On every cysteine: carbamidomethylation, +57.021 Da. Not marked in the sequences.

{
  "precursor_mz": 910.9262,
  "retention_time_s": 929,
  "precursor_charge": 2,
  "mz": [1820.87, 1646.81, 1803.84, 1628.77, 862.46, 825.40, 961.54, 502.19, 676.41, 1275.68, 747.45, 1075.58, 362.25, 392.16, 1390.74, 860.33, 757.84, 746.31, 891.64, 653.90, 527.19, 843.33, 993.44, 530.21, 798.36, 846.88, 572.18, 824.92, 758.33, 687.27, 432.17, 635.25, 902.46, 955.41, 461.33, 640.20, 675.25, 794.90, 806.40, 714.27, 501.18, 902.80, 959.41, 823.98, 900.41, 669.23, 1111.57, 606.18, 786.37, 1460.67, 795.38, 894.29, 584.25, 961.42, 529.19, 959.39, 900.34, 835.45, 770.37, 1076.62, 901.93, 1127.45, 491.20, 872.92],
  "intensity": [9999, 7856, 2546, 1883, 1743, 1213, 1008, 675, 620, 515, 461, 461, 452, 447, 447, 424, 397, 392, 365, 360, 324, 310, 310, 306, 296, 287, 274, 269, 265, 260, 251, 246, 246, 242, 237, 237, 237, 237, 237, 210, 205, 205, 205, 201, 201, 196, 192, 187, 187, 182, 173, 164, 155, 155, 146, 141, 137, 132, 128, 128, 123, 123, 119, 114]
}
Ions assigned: 1820.87 -> parent; 1646.81 -> y15; 1628.77 -> y15-H2O; 862.46 -> y8; 961.54 -> y9; 676.41 -> y6; 1275.68 -> y12; 747.45 -> y7; 1075.58 -> y10; 362.25 -> y3; 860.33 -> b8; 675.25 -> b6; 501.18 -> PCNE internal; 959.39 -> b9; 901.93 -> parent-H2O^2; 1127.45 -> b11-H2O
Leading candidate: SSPCNEANVDANTVSKK (0.90)
Modifications: only the fixed ones | Formula: C72H121N23O30S | Calculated mass: 1819.8370 Da | Precursor mass error: +0.4 ppm | Backbone bonds with an ion: 9 of 16 | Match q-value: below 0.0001 | Residues whose order the peaks leave open: P3-N5, N12-V14, S15-K17

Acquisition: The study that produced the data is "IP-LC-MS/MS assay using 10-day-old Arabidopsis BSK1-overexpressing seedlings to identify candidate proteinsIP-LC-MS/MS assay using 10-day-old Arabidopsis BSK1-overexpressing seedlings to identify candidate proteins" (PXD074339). Species: Arabidopsis thaliana. Sample details: material: seedlings; time: 10 days; extract: anti-GFP immunoprecipitation. Proteolysis was carried out with trypsin. Fragmentation: CID; instrument: timsTOF Pro.